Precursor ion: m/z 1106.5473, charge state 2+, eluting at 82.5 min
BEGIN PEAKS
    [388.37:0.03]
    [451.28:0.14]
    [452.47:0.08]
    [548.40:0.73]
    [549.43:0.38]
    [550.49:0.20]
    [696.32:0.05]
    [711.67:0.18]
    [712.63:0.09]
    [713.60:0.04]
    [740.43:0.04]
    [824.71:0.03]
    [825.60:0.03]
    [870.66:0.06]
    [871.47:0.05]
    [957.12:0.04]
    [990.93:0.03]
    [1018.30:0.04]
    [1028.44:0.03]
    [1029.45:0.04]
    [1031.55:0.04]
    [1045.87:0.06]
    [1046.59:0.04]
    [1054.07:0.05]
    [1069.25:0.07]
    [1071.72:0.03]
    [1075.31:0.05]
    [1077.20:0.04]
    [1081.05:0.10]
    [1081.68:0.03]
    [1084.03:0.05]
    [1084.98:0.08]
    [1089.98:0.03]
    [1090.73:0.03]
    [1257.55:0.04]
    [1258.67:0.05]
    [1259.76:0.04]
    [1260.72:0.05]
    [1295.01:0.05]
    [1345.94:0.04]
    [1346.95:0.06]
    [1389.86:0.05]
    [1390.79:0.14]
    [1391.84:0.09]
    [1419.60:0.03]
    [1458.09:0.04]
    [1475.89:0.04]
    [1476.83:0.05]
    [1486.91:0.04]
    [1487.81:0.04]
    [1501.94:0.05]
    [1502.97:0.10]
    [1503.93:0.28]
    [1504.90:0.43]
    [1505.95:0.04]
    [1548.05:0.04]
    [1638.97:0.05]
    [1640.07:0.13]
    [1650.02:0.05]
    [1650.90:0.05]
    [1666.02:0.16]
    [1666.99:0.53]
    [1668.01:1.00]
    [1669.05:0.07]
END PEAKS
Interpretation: (tmtpro)-FC(cam)QEC(cam)NNMLYPK(tmtpro)
Confidence: 99%
Chemical formula: C84[13C]14H152N20[15N]4O27S3 | Monoisotopic mass: 2211.0772 Da | Error: +1.3 ppm | Explained intensity: 19% | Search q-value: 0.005 | Species: Homo sapiens | Stretches of unproven order: F1-Q3, E4-C5
Assigned peaks: y1 at 451.28, y2 at 548.40, y3 at 711.67, y3 isotope at 712.63, b3 at 740.43, y4 at 824.71, b5 at 1029.45, b7 at 1257.55

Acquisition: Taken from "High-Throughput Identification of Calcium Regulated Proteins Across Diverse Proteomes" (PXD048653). The sample comes from Homo sapiens. Enzyme used for proteolysis: trypsin. Instrument and fragmentation method: Orbitrap Eclipse, CID. Fragments were measured at unit resolution, so match them within 0.5 m/z.